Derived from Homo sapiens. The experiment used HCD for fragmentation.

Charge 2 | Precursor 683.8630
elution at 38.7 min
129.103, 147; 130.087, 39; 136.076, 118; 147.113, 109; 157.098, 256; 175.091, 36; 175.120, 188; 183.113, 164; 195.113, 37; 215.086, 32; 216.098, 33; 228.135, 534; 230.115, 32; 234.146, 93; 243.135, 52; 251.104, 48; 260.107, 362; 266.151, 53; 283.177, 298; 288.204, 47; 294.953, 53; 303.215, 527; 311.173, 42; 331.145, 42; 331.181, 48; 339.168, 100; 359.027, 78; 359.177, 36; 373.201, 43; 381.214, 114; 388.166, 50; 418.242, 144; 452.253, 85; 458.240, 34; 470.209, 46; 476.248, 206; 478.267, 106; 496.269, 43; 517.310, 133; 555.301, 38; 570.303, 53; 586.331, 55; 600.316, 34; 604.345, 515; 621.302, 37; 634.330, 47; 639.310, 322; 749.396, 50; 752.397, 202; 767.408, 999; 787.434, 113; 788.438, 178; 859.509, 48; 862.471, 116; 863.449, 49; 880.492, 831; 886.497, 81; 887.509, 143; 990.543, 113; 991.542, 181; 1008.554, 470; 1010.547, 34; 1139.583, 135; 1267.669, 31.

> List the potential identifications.
VGAMQLYSVDRK (99%)

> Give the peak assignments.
{"129.103": "a2", "130.087": "y1-NH3", "136.076": "Y immonium", "147.113": "y1", "157.098": "b2", "228.135": "b3", "251.104": "int. YS", "260.107": "int. MQ", "303.215": "y2", "331.145": "int. AMQ", "331.181": "a4", "359.177": "b4", "388.166": "int. GAMQ", "418.242": "y3", "458.240": "int. SVDR", "470.209": "b5-NH3", "496.269": "y8-NH3++", "517.310": "y4", "570.303": "y9++", "586.331": "y5-H2O", "600.316": "b6", "604.345": "y5", "634.330": "y11++", "749.396": "y6-H2O", "767.408": "y6", "862.471": "y7-H2O", "880.492": "y7", "990.543": "y8-H2O", "1008.554": "y8", "1139.583": "y9"}

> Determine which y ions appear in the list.
y1, y2, y3, y4, y5, y6, y7, y8, y9 and y11.